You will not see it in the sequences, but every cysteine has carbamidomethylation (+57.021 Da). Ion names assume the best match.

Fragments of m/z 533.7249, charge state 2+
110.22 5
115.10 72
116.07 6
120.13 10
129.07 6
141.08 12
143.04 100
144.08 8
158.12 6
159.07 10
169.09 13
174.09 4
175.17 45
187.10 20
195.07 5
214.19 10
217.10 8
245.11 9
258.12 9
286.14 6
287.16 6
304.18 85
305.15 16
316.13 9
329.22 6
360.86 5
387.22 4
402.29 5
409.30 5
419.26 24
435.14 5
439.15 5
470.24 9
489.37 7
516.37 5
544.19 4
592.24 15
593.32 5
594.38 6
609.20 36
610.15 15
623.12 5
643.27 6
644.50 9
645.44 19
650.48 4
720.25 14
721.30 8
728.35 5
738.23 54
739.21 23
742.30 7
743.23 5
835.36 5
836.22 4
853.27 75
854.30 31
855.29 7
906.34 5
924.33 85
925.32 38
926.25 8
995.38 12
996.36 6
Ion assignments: y1 +R at 175.17; y2 +E at 304.18; y3 +D at 419.26; y4 +W(kyn) at 609.20; y5 +E at 738.23; y6 +D at 853.27; y7 +A at 924.33; y8 +A at 995.38; b2 +AA at 143.04; b3 +A at 214.19; b4 +D at 329.22; y1-NH3 at 158.12; y2-H2O at 286.14; y2-NH3 at 287.16; y4-NH3 at 592.24; y5-H2O at 720.25; y6-H2O at 835.36; y7-H2O at 906.34; a2 at 115.10; y4-NH3 isotope at 593.32; y4 isotope at 610.15; y5 isotope at 739.21; y6 isotope at 854.30; y7 isotope at 925.32; y8 isotope at 996.36
Hits: {"AAADEW(kyn)DER": 0.90}
Chemical formula: C43H63N13O19
Error: -1.0 ppm
Matched intensity: 72%
Bonds covered: 8 of 8
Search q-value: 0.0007
From protein: Acidic protein MsyB (msyB, P25738)
Position in protein: 116-124
Organism: Escherichia coli
Measured neutral mass: 1065.435 Da
Residues the ladder does not order: none

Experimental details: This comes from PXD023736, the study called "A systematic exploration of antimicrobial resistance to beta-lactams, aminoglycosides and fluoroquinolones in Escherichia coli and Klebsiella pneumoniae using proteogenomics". The sample derives from Escherichia coli. Sample details: material: cell pellet; medium: Mueller-Hinton II broth; time: overnight culture. Proteins were cut into peptides with trypsin. The fragmentation method was HCD, and the measurements were made on Orbitrap Fusion Lumos. Fragment m/z values are accurate only to about 0.5.